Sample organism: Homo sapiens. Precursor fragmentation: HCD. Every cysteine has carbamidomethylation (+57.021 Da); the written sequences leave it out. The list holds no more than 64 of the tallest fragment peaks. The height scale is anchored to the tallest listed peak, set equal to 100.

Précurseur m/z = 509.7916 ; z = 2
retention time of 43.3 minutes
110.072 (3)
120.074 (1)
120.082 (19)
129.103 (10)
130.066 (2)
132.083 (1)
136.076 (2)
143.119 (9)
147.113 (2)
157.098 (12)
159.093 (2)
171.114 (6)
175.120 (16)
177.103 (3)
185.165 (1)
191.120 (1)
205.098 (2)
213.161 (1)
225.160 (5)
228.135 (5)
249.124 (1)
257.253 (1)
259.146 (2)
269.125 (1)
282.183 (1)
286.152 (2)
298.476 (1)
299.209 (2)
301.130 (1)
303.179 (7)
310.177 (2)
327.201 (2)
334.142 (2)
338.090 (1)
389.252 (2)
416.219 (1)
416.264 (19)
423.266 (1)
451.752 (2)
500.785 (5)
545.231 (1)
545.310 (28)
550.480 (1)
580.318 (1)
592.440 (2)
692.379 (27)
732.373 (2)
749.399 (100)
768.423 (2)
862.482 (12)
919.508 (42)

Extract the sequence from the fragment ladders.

A neutral mass of 1017.569 Da follows from the precursor at m/z 509.7916 with charge 2+.

y series, read from the C-terminus, starting from water plus a proton (19.018):
y1 175.120: +156.102 = R
y2 303.179: +128.059 = Q
y3 416.264: +113.085 = L/I
y4 545.310: +129.046 = E
y5 692.379: +147.069 = F
y6 749.399: +57.020 = G
y7 862.482: +113.083 = L/I
y8 919.508: +57.026 = G
MH+ exceeds the last y ion by 99.07, corresponding to V

For the b series, read from the N-terminus and start from a proton (1.007):
b 157.098: +156.091 = maybe R, or G + V; order not shown
b 327.201: +170.103 = maybe A + V, or G + L/I; order not shown

The peptide in the match is VGLGFELQR, at 1017.561 Da by calculation. The masses do not tell L from I, so that choice is not read from the ladders.

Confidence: near certain
Interpreted peaks:
| m/z | ion |
|---|---|
| 120.082 | immonium F |
| 129.103 | a(2) |
| 143.119 | internal-GL-28 |
| 157.098 | b(2) |
| 171.114 | internal-GL |
| 175.120 | y(1) |
| 177.103 | internal-GF-28 |
| 205.098 | internal-GF |
| 228.135 | internal-GLG |
| 286.152 | y(2)-17 |
| 299.209 | a(4) |
| 303.179 | y(2) |
| 327.201 | b(4) |
| 334.142 | internal-GFE |
| 416.264 | y(3) |
| 500.785 | p-18(2+) |
| 545.310 | y(4) |
| 692.379 | y(5) |
| 732.373 | y(6)-17 |
| 749.399 | y(6) |
| 862.482 | y(7) |
| 919.508 | y(8) |